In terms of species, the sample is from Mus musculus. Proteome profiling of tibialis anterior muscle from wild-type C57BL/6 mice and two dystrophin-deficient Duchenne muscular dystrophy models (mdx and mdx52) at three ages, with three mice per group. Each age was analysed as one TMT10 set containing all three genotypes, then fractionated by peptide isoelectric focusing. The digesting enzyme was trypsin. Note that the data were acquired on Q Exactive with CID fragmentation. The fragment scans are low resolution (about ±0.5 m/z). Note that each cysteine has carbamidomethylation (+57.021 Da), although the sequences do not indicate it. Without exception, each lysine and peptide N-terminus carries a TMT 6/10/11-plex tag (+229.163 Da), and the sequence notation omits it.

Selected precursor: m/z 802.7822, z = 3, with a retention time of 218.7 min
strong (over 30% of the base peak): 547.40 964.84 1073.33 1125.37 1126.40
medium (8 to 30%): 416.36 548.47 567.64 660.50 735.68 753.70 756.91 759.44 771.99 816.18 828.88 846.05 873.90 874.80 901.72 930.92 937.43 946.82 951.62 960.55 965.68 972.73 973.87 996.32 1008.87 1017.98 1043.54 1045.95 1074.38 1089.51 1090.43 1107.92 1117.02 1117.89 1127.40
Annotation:
* 1073.33 = b(15) 2+
* 547.40 = b(3)
* 660.50 = b(4)
* 1117.02 = b(16) 2+
* 1045.95 = y(16) 2+
* 972.73 = b(7)
* 901.72 = b(6)
* 1008.87 = b(14) 2+
* 937.43 = b(13) 2+
* 753.70 = y(11) 2+
* 930.92 = y(14) 2+
* 416.36 = b(2)
* 996.32 = y(15) 2+
* 1107.92 = b(16)-H2O 2+
* 548.47 = b(3) M+1
* 567.64 = y(7) 2+
* 973.87 = b(7) M+1
Assignment: SVMLQIAATELEKE(me)ESR (35%) or SVMLQIAATELE(me)KEESR (25%) or SVMLQIAATELEKEE(me)SR (20%) or SVMLQIAATE(me)LEKEESR (10%)
Protein match: Troponin I, fast skeletal muscle (Tnni2, P13412)
Protein positions: 20-36
Organism: Mus musculus